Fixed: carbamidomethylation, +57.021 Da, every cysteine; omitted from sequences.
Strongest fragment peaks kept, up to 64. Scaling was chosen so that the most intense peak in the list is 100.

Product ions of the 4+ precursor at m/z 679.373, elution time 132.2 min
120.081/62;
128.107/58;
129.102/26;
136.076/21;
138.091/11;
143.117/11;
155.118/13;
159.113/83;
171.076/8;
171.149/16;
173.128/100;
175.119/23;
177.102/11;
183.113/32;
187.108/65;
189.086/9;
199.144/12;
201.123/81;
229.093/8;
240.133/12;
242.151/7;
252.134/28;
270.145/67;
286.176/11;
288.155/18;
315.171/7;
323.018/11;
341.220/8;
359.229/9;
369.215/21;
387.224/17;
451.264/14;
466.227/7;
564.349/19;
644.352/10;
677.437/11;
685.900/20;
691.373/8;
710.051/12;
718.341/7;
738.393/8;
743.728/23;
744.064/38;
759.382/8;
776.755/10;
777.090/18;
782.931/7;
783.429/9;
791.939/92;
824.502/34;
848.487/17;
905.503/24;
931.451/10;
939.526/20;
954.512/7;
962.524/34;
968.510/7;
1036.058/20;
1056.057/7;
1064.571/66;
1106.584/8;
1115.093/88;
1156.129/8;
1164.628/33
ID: VTSVVTGFNNLPDRFKDFLLYLR (0.99)
Organism: Homo sapiens | Order taken from the database: V1-T2, P12-D13, R14-K16, Y21-L22
Peak identities: 175.119: y1, 451.264: y3, 564.349: y4, 677.437: y5, 824.502: y6, 939.526: y7, 685.900: y10^2, 791.939: y12^2, 848.487: y13^2, 905.503: y14^2, 962.524: y15^2, 1036.058: y16^2, 1064.571: y17^2, 710.051: y17^3, 1115.093: y18^2, 743.728: y18^3, 1164.628: y19^2, 776.755: y19^3, 201.123: b2, 288.155: b3, 387.224: b4, 782.931: y12-H2O^2, 783.429: y12-NH3^2, 1056.057: y17-NH3^2, 1106.584: y18-NH3^2, 183.113: b2-H2O, 270.145: b3-H2O, 369.215: b4-H2O, 173.128: a2, 359.229: a4, 159.113: int SV-CO, 171.076: int TS-H2O, 171.149: int VV-CO, 187.108: int SV, 189.086: int TS, 199.144: int VV, 229.093: int NN, 286.176: int SVV, 644.352: int PDRFK, 759.382: int PDRFKD, 120.081: imm(F), 136.076: imm(Y), 744.064: y18^3 iso1, 777.090: y19^3 iso1

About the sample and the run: Material from Homo sapiens was analysed. Sample details: strain: LN308 glioblastoma cell line; material: conditioned medium (secretome); medium: serum-free DMEM; extract: ethanol-precipitated proteins, tryptic digest. Proteolytic enzyme: trypsin. Mass spectrometer Q Exactive, fragmentation HCD.